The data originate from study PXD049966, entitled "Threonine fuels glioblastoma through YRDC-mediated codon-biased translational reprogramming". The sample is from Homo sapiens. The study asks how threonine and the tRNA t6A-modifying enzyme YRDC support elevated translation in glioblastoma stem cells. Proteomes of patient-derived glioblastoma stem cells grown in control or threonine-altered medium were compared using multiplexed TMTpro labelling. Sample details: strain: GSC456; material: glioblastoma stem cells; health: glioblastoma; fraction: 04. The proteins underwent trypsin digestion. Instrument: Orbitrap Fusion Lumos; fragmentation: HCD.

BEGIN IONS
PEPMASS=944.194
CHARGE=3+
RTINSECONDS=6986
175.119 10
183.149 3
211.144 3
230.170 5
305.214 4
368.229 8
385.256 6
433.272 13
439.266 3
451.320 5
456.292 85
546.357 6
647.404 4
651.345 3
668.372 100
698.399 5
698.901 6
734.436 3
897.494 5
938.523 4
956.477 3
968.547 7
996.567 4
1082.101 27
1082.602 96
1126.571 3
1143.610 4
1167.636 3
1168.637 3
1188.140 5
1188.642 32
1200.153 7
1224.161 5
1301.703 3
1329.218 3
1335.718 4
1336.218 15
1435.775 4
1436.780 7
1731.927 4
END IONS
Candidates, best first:
#1 [+304.2071]-QLTSYVGSVRPLVTELDPDAPIR | 0.99
Modifications: a TMTpro tag on the N-terminus
Chemical formula: C120[13C]7H209N31[15N]2O39
Intensity explained: 62%
Bond coverage: 12 of 22
Protein match: Nuclear pore complex protein Nup107 (NUP107, P57740)
Protein's organism: Homo sapiens
Observed mass: 2829.560 Da
Order not shown by the fragments: G7-R10, P11-V13, T14-D17, P18-D19, P21-I22
Fragment ions:
668.372 → y6
456.292 → y4
1082.101 → b17²⁺
433.272 → b1
175.119 → y1
368.229 → y3-NH3
1436.780 → y13 13C
546.357 → b2
698.901 → b10²⁺ 13C
385.256 → y3
1188.140 → b19²⁺
897.494 → b5
698.399 → b10²⁺
1435.775 → y13
996.567 → b6
938.523 → parent-NH3³⁺
305.214 → tag ion
647.404 → b3
439.266 → y4-NH3
183.149 → internal-PL-CO
211.144 → internal-PL
651.345 → y6-NH3
734.436 → b4
1126.571 → y10